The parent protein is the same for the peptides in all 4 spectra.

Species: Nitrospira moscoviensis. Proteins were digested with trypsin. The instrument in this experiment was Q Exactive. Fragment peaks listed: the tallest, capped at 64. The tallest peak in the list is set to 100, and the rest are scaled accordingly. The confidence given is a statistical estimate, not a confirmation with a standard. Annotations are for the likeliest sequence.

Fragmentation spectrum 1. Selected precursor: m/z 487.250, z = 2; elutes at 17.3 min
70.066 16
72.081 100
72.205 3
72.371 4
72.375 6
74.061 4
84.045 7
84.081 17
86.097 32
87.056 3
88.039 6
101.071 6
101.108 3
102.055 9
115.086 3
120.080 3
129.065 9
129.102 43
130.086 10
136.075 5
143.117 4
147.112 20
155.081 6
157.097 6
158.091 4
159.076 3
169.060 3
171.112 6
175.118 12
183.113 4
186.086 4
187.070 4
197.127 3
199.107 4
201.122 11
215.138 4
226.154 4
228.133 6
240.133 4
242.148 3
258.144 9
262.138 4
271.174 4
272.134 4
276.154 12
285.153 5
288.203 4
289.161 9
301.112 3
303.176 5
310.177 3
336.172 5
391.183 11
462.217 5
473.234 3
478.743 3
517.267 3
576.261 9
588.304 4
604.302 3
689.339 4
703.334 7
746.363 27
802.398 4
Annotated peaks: [(147.112, "y1 +K"), (276.154, "y2 +E"), (391.183, "y3 +D"), (462.217, "y4 +A"), (576.261, "y5 +N"), (689.339, "y6 +L"), (746.363, "y7 +G"), (129.065, "b2 +AG"), (228.133, "b3 +V"), (285.153, "b4 +G"), (129.102, "y1-H2O"), (130.086, "y1-NH3"), (258.144, "y2-H2O"), (336.172, "y6-H2O^2+"), (101.071, "a2"), (143.117, "int GL-CO"), (157.097, "int GV"), (158.091, "int NA-CO"), (159.076, "int AD-CO"), (171.112, "int GL"), (186.086, "int NA"), (187.070, "int AD"), (301.112, "int NAD"), (72.081, "imm. V"), (84.045, "imm. E-H2O"), (84.081, "imm. K-NH3"), (86.097, "imm. L/I"), (87.056, "imm. N"), (88.039, "imm. D"), (101.108, "imm. K"), (102.055, "imm. E")]
First choice: AGVGLNADEK
Confidence in the match: 99%

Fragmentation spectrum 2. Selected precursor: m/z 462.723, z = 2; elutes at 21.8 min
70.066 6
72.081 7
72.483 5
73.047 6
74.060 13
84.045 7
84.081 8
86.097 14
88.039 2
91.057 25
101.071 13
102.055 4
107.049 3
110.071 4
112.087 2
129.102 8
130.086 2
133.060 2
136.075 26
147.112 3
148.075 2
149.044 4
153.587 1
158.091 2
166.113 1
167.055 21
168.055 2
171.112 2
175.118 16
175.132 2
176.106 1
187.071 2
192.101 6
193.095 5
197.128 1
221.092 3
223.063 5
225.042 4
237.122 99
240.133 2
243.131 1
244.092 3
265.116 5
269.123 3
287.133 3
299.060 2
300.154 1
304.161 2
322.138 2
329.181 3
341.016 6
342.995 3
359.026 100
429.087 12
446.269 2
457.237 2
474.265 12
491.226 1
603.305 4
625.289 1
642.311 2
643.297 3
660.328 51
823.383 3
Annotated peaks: [(175.118, "y1 +R"), (304.161, "y2 +E"), (474.265, "y4 +GL"), (603.305, "y5 +E"), (660.328, "y6 +G"), (823.383, "y7 +Y"), (265.116, "b2 +TY"), (322.138, "b3 +G"), (158.091, "y1-NH3"), (287.133, "y2-NH3"), (457.237, "y4-NH3"), (642.311, "y6-H2O"), (643.297, "y6-NH3"), (74.060, "a1"), (237.122, "a2"), (171.112, "int GL"), (187.071, "int GE"), (193.095, "int YG-CO"), (221.092, "int YG"), (243.131, "int LE"), (244.092, "int GEG"), (300.154, "int EGL"), (84.045, "imm. E-H2O"), (86.097, "imm. L/I"), (102.055, "imm. E"), (112.087, "imm. R-NH3"), (136.075, "imm. Y")]
First choice: TYGEGLER
Confidence in the match: 99%

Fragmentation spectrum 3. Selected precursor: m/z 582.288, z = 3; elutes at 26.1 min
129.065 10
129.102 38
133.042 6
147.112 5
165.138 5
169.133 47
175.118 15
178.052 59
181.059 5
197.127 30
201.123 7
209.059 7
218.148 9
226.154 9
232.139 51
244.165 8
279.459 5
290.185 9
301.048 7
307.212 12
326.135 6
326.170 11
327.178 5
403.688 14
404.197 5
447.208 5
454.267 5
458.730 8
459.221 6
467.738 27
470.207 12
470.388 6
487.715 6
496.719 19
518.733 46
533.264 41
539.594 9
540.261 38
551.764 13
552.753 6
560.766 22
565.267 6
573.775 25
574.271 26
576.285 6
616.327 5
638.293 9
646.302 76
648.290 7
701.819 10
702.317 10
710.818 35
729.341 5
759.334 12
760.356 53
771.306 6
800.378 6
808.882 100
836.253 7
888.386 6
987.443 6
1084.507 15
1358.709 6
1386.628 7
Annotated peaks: [(175.118, "y1 +R"), (232.139, "y2 +G"), (533.264, "y5 +ATE"), (648.290, "y6 +D"), (540.261, "y9^2+ +RFQ"), (646.302, "y11^2+ +PD"), (710.818, "y12^2+ +E"), (760.356, "y13^2+ +V"), (808.882, "y14^2+ +P"), (539.594, "y14^3+"), (226.154, "b2 +KP"), (454.267, "b4 +VE"), (701.819, "y12-H2O^2+"), (307.212, "b3-H2O"), (576.285, "prec-H2O^3+"), (169.133, "int PV-CO"), (197.127, "int PV"), (326.170, "int PVE"), (759.334, "int PDRFQD"), (702.317, "y12-H2O^2+ iso1")]
First choice: KPVEPDRFQDATEGR
Confidence in the match: 99%

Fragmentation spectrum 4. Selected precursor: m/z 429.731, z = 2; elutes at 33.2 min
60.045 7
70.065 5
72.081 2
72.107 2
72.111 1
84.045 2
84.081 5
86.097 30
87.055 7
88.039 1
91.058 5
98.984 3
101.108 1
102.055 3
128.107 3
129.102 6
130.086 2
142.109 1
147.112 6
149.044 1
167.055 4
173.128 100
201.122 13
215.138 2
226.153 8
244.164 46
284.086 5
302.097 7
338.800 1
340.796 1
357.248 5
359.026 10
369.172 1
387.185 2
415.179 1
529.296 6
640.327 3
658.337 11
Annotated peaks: [(147.112, "y1 +K"), (244.164, "y2 +P"), (357.248, "y3 +L"), (529.296, "y5 +GD"), (658.337, "y6 +E"), (201.122, "b2 +SL"), (387.185, "b4 +EG"), (129.102, "y1-H2O"), (130.086, "y1-NH3"), (226.153, "y2-H2O"), (640.327, "y6-H2O"), (369.172, "b4-H2O"), (60.045, "a1"), (173.128, "a2"), (284.086, "int EGD-H2O"), (302.097, "int EGD"), (415.179, "int LEGD"), (70.065, "imm. P"), (84.045, "imm. E-H2O"), (84.081, "imm. K-NH3"), (86.097, "imm. L/I"), (88.039, "imm. D"), (101.108, "imm. K"), (102.055, "imm. E")]
First choice: SLEGDLPK
Confidence in the match: 99%

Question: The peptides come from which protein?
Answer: Glycine--tRNA ligase beta subunit (glyS, A0A0K2GG37).

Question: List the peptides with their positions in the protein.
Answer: TYGEGLER (235-242), AGVGLNADEK (267-276), SLEGDLPK (473-480), KPVEPDRFQDATEGR (643-657).

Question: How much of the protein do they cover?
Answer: 6% (41 of 736 residues).